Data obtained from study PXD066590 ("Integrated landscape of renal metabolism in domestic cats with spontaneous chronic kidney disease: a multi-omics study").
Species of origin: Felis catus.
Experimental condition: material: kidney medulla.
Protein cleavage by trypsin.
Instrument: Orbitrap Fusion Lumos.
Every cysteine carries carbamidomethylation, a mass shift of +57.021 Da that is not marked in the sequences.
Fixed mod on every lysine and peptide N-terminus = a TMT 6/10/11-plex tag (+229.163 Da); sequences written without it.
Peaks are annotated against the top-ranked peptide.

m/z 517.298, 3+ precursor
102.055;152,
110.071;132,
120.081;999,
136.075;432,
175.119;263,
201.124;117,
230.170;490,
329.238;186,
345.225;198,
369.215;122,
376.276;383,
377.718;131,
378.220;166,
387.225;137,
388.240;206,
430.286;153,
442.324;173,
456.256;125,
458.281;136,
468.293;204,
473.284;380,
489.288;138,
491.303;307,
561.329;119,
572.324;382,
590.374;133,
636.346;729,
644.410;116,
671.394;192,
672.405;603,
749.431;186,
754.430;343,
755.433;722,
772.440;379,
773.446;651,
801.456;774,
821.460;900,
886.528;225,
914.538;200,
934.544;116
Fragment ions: 175.119 is y1, 345.225 is y3, 473.284 is y4, 636.346 is y5, 749.431 is y6, 329.238 is b1, 442.324 is b2, 801.456 is b5, 914.538 is b6, 456.256 is y4-NH3, 102.055 is imm. E, 136.075 is imm. Y, 230.170 is whole tag
Proposed sequence: VLTEELYQAVR (firm, 99%)
Chemical formula: C67[13C]4H117N16[15N]O21; Calculated mass: 1548.8714 Da; Explained intensity: 34%; Backbone bonds with an ion: 7 of 10; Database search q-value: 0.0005; Protein: PYD and CARD domain containing (PYCARD, A0ABI7YZT8); Residues the ladder does not order: T3-E5, A9-V10